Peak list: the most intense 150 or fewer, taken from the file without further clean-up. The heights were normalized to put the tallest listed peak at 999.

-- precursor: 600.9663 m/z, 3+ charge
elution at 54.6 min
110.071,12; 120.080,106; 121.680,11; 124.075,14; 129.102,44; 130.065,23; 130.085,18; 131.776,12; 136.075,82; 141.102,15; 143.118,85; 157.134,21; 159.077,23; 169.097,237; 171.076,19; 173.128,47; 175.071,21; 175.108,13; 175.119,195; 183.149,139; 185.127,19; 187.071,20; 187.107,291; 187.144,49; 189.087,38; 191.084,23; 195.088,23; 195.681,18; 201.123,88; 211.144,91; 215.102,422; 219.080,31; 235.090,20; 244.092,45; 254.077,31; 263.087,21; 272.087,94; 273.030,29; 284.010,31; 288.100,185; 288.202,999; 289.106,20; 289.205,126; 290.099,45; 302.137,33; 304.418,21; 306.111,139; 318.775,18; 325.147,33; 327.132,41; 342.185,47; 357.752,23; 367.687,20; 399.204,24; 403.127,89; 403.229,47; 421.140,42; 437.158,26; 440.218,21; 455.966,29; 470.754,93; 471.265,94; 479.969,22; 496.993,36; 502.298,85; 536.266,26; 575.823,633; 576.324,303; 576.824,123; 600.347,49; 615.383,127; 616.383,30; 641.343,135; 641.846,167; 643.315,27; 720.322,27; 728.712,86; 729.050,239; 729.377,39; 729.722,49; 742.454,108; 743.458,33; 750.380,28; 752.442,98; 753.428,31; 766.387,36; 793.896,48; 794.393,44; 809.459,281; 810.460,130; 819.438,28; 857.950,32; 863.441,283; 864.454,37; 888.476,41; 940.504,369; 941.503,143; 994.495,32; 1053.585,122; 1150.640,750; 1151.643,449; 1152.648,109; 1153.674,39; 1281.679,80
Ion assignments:
175.119 → y1 +R
288.202 → y2 +L
403.229 → y3 +D
502.298 → y4 +V
615.383 → y5 +L
752.442 → y6 +H
809.459 → y7 +G
940.504 → y8 +M
470.754 → y8 2+
1053.585 → y9 +I
1150.640 → y10 +P
575.823 → y10 2+
1281.679 → y11 +M
641.343 → y11 2+
750.380 → y13 2+ +SM
793.896 → y14 2+ +S
215.102 → b2 +VD
302.137 → b3 +S
187.107 → a2
175.071 → int. SS
183.149 → int. PI-CO
191.084 → int. SM-CO
195.088 → int. GH
211.144 → int. PI
219.080 → int. SM
263.087 → int. MM
272.087 → int. DSS-H2O
288.100 → int. SSM-H2O
290.099 → int. DSS
306.111 → int. SSM
342.185 → int. MPI
399.204 → int. PIMG
421.140 → int. DSSM
536.266 → int. PIMGH
110.071 → Imm-H
289.106 → int. SSM-H2O M+1
289.205 → y2 M+1
576.324 → y10 2+ M+1
576.824 → y10 2+ M+2
616.383 → y5 M+1
641.846 → y11 2+ M+1
794.393 → y14 2+ M+1
810.460 → y7 M+1
941.503 → y8 M+1
1151.643 → y10 M+1
1152.648 → y10 M+2
Peptide call: VDSSMMPIMGHLVDLR
Chance of being right: 0.99
Other possibilities: nothing close
Backbone bonds with an ion: 13 of 15
Protein's organism: Homo sapiens
Neutral mass: 1799.877 Da
Order not shown by the fragments: V1-D2, S4-M5

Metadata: The sample originates from Homo sapiens. Fragmentation by HCD.